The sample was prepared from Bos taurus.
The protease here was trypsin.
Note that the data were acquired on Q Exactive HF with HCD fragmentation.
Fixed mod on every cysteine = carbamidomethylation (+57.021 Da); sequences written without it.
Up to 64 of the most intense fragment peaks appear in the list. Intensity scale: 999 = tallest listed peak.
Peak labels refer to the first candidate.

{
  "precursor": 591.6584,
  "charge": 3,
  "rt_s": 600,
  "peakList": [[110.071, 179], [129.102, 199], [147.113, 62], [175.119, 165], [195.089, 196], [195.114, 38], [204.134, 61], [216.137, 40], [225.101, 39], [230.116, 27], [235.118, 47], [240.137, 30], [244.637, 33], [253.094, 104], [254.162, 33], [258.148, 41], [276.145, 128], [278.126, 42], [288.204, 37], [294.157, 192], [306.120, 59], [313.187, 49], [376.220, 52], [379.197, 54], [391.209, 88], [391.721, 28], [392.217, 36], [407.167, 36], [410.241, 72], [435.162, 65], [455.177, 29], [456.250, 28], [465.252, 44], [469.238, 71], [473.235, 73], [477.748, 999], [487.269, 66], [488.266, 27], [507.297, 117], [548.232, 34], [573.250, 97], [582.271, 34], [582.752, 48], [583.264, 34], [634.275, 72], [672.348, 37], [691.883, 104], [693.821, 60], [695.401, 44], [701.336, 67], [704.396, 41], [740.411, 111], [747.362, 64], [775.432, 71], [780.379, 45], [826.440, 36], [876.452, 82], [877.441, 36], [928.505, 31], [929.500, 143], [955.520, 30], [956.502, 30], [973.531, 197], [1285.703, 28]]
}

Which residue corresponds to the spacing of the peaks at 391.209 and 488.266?
Spacing 97.057 -> proline (P), residue mass 97.053.

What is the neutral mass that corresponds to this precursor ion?
1771.953 Da, which is the difference m/z − 1.00728 multiplied by 3.

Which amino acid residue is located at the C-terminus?
Lysine, K.

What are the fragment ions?
147.11 y1, 376.22 y3, 704.40 y7, 775.43 y8, 973.53 y10, 487.27 y10 2+, 1285.70 y13, 691.88 y14 2+, 740.41 y15 2+, 195.09 b2, 294.16 b3, 391.21 b4, 488.27 b5, 244.64 b5 2+, 672.35 b7, 129.10 y1-H2O, 258.15 y2-NH3, 955.52 y10-H2O, 956.50 y10-NH3, 276.15 b3-H2O, 391.72 b8-H2O 2+, 392.22 b8-NH3 2+, 313.19 int PSK, 379.20 int PPPS, 410.24 int PPSK, 507.30 int PPPSK, 110.07 imm(H)

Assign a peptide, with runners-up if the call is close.
1. HGVPPPSKPTAGTGITQK (prob. 0.99)

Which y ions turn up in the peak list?
y1, y3, y7, y8, y10, y13, y14 and y15.

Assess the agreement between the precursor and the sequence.
Since the calculated m/z is 591.6600, the error works out to -2.7 ppm.

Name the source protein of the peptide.
Tyrosine-protein phosphatase non-receptor type 23 (PTPN23, E1BIU7), residues 1441 to 1458.

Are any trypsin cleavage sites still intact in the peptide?
None were missed.